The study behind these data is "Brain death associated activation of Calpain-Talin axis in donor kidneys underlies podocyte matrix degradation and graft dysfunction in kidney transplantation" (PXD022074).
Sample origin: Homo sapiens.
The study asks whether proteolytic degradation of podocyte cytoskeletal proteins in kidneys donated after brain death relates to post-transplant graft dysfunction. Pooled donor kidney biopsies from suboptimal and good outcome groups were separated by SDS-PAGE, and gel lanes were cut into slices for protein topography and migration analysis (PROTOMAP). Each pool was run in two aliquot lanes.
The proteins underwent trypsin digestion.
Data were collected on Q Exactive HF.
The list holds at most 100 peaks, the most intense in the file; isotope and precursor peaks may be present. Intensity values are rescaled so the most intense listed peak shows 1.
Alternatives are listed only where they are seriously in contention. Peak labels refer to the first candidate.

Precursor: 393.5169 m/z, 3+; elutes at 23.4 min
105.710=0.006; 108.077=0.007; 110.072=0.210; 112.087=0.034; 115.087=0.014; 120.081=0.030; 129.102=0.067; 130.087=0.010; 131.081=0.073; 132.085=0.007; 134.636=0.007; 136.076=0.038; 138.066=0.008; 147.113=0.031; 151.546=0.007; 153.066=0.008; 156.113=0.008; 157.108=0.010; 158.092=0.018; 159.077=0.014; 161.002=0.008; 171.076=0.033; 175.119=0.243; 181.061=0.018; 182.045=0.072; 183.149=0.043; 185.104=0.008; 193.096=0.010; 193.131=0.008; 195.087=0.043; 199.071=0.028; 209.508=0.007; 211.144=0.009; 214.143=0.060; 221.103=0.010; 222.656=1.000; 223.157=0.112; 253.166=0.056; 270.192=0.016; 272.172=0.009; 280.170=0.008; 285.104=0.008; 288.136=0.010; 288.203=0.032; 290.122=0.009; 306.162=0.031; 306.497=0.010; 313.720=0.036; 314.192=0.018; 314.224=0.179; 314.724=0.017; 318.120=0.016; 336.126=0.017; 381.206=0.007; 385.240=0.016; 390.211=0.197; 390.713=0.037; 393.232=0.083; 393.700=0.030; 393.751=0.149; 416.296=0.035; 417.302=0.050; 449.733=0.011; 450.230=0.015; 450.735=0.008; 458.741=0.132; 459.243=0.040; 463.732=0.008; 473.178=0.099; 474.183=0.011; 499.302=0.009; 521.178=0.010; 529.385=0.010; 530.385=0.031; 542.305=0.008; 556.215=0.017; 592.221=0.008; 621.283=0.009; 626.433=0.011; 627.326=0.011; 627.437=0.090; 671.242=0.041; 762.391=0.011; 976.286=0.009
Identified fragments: imm(H) 110.072, imm(R-17) 112.087, imm(Y) 136.076, y1-18 157.108, y1-17 158.092, y1 175.119, internal HG 195.087, b2-64 199.071, y3-17^2 214.143, y3^2 222.656, y3^2 M+1 223.157, internal IR 270.192, y4^2 280.170, internal M(+15.99)H 285.104, y7^3 306.162, y7^3 M+1 306.497, y2-17 314.192, y6-18^2 381.206, y6^2 390.211, y6^2 M+1 390.713, y7-18^2 449.733, y7-17^2 450.230, y7-17^2 M+1 450.735, y7^2 458.741, y7^2 M+1 459.243, internal HGYD 473.178, internal HGYD M+1 474.183, y4-17 542.305, b5-64 556.215, b6-64 671.242, y6-17 762.391
Proposed sequence: DM(+15.99)HGYDIRR
Est. probability: 0.95
Next best: none
Modified residues: oxidation on M2
Precursor mass error: -0.8 ppm
Backbone bonds with an ion: 5 of 8
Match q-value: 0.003
Organism: Homo sapiens
Observed mass: 1177.529 Da
Order not shown by the fragments: D1-M2, G4-Y5, I7-R8